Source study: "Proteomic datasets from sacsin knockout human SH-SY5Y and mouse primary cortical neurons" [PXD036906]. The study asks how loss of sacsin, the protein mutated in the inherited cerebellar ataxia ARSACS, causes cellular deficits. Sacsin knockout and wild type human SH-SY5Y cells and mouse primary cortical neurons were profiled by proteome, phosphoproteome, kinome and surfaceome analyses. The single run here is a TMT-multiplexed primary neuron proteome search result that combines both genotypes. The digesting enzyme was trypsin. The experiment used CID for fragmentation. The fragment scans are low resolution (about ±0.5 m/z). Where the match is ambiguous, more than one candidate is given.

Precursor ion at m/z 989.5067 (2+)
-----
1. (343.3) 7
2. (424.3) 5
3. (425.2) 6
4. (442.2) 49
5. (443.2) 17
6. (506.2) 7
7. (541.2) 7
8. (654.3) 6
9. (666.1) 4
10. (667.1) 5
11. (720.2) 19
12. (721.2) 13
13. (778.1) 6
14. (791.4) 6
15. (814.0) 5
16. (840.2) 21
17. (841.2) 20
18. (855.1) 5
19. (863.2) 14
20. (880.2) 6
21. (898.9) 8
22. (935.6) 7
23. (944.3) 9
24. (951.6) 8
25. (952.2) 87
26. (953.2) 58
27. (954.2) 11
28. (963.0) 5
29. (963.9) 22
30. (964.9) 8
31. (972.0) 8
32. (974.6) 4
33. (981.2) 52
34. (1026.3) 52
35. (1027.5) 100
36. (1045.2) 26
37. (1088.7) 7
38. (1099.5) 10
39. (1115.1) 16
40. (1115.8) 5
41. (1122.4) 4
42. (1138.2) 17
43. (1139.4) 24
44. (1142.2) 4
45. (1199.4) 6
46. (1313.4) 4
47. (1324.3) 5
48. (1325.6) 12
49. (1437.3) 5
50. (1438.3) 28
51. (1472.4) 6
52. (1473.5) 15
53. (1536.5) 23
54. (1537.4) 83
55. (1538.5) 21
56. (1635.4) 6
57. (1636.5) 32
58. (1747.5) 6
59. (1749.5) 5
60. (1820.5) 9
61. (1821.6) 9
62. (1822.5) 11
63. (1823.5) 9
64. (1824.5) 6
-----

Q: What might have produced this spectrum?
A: (+229.16)-LYC(+57.02)NGDGEWLVPIGR
Chance of being right: 99%
Other candidates: none in contention

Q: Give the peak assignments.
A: b(1) = 343.3, y(4)-17 = 425.2, y(4) = 442.2, y(4)+i = 443.2, b(2) = 506.2, y(5) = 541.2, y(6) = 654.3, b(3) = 666.1, y(7) = 840.2, b(6) = 952.2, b(6)+i = 953.2, y(9) = 1026.3, b(8) = 1138.2, b(9) = 1324.3, b(10) = 1437.3, y(13) = 1472.4, b(11) = 1536.5, y(14) = 1635.4

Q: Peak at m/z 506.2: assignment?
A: m/z 506.2 is b(2): the first 2 residues (LY), charge 1+.

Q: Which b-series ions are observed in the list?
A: b1, b2, b3, b6, b8, b9, b10 and b11.